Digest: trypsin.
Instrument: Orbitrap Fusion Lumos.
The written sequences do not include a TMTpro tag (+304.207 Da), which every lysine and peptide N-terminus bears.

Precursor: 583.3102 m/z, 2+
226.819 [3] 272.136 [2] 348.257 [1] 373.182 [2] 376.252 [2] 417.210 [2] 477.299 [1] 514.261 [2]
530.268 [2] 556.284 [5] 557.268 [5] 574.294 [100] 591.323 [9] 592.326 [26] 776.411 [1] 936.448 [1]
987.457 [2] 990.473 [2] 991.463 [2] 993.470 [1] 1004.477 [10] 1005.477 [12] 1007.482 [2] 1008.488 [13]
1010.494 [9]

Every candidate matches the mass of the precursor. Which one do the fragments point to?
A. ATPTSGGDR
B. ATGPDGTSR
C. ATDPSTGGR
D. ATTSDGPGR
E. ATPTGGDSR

C; ATDPSTGGR.

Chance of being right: 0.99
Peaks accounted for: 272.136 -> y3-NH3; 348.257 -> a1; 373.182 -> y4-NH3; 376.252 -> b1; 477.299 -> b2; 556.284 -> y6-H2O; 557.268 -> y6-NH3; 574.294 -> y6; 592.326 -> b3; 776.411 -> b5